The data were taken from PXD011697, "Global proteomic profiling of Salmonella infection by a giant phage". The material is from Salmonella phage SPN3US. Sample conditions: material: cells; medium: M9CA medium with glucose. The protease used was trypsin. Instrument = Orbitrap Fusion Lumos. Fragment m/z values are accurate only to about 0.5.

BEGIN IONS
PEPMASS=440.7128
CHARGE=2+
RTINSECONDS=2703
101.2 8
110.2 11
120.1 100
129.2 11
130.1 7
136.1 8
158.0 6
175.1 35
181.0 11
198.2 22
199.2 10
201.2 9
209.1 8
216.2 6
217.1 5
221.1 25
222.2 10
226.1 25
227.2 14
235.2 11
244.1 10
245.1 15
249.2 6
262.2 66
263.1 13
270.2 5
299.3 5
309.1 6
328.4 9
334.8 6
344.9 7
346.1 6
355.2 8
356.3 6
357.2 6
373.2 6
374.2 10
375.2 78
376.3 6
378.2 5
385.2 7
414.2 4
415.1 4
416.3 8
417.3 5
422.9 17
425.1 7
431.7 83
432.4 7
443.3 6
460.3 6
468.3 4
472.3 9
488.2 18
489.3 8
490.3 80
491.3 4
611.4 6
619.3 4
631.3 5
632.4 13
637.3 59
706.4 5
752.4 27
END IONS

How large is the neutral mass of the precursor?
Evaluating 2 × (m/z − 1.00728) gives 879.411 Da.

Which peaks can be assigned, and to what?
175.1 y1
262.2 y2
375.2 y3
490.3 y4
637.3 y5
752.4 y6
244.1 b2
706.4 b6
245.1 y2-NH3
472.3 y4-H2O
226.1 b2-H2O
373.2 b3-H2O
374.2 b3-NH3
488.2 b4-H2O
216.2 a2
431.7 p-H2O++
120.1 imm F
376.3 y3 isotope
491.3 y4 isotope

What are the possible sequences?
QDFDISR
Estimated probability: 99%

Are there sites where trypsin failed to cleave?
No missed cleavages.